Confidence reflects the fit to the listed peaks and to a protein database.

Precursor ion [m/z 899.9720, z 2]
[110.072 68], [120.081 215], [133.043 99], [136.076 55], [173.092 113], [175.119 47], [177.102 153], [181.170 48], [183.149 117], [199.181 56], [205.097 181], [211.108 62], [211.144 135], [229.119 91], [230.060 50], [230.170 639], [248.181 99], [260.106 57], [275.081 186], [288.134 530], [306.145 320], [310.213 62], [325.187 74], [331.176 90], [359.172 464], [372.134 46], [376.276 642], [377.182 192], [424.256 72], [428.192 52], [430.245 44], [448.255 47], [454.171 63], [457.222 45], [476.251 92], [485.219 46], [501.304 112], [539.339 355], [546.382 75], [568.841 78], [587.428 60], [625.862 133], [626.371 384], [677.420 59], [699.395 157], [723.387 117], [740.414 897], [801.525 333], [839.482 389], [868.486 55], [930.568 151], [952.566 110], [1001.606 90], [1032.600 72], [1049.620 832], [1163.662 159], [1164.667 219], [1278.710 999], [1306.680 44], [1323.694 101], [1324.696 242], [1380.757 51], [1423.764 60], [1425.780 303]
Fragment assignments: 376.28 y1, 539.34 y2, 626.37 y3, 740.41 y4, 839.48 y5, 952.57 y6, 1049.62 y7, 1163.66 y8, 1323.69 y9, 205.10 b2, 306.15 b3, 377.18 b4, 476.25 b5, 723.39 y4-NH3, 1032.60 y7-NH3, 288.13 b3-H2O, 359.17 b4-H2O, 177.10 a2, 448.26 a5, 173.09 int(TA), 183.15 int(PL-CO), 211.14 int(PL), 260.11 int(VC(cam)), 275.08 int(C(cam)N), 310.21 int(PLV), 325.19 int(NPL), 372.13 int(C(cam)NP), 424.26 int(NPLV), 485.22 int(C(cam)NPL), 120.08 F immonium, 133.04 C(cam) immonium, 136.08 Y immonium, 230.17 cleaved tag, 1164.67 y8 M+1
ID: GFTAVC(cam)NPLVNSYK(tmt)
Reliability: 99%
Elemental formula: C78[13C]4H128N19[15N]O23S
Calculated mass: 1797.9286 Da
Error: +0.4 ppm
Intensity explained: 68%
Cleavages seen: 12 of 13
Observed mass: 1797.929 Da
Stretches of unproven order: G1-F2

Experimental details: The sample was prepared from Staphylococcus aureus. The peptides result from digestion with trypsin. The measurements were made on Q Exactive.